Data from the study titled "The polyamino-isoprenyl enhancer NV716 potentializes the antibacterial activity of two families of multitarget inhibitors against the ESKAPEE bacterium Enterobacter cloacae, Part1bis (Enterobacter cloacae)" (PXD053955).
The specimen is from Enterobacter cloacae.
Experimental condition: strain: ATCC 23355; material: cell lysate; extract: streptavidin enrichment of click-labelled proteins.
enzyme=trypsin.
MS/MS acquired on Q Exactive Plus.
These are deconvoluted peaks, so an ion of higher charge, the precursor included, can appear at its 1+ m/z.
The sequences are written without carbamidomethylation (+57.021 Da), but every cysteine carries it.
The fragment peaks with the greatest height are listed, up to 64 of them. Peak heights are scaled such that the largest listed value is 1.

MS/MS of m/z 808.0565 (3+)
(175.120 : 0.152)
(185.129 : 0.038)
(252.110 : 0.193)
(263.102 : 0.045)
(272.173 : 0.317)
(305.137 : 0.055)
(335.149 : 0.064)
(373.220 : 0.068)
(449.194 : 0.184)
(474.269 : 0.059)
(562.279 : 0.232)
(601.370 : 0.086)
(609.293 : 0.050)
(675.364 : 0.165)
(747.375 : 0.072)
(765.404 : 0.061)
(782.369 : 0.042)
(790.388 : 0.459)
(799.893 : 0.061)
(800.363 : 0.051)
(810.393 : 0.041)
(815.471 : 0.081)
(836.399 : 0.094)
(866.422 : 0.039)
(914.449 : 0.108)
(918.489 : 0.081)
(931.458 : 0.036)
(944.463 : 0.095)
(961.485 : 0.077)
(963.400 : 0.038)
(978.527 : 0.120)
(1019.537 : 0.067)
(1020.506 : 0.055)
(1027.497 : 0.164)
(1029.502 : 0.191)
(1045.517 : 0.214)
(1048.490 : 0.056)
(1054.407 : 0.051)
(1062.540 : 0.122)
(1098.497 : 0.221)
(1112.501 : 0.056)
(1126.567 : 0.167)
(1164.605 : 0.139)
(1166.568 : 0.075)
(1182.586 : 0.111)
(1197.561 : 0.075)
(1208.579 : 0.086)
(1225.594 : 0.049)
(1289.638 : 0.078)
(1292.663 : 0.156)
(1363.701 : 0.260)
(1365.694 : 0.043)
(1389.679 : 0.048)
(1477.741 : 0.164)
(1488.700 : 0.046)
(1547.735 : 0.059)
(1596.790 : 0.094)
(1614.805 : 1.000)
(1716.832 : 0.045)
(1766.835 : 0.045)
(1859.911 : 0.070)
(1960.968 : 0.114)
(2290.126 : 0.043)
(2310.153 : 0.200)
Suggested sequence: MCGITGALAAFYHDSLDVNNPR, moderate, 75% / another sequence or form, very low, 25%
Fragment assignments:
* 175.120 = y1
* 272.173 = y2
* 1029.502 = y9
* 1166.568 = y10
* 1547.735 = y13
* 866.422 = y15^2
* 1859.911 = y17
* 1960.968 = y18